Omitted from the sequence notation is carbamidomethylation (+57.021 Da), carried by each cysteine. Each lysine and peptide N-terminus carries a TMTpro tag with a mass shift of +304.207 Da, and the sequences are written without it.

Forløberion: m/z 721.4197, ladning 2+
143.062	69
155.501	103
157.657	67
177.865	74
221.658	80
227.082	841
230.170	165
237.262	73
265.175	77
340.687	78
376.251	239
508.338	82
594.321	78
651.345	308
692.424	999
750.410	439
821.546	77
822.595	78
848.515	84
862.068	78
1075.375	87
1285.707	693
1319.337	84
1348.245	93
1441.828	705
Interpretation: ASMGVPSGK
Match confidence: 98%
Matched intensity: 51%
Backbone bonds with an ion: 5 of 8
Peak identities: 376.251 -> b1 | 508.338 -> y2 | 594.321 -> b3 | 651.345 -> b4 | 692.424 -> y4 | 750.410 -> b5 | 848.515 -> y6 | 1441.828 -> prec

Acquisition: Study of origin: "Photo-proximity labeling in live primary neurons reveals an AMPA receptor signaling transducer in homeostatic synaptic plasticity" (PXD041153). The sample was obtained from Rattus norvegicus. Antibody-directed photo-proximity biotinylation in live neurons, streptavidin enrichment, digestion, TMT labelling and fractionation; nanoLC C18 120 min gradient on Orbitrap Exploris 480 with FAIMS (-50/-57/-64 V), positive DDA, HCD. Recorded for this sample: material: primary neurons. Peptides were generated by digestion with trypsin. Measured on Orbitrap Exploris 480. Fragments with a clear isotope pattern were recalculated as singly charged ions.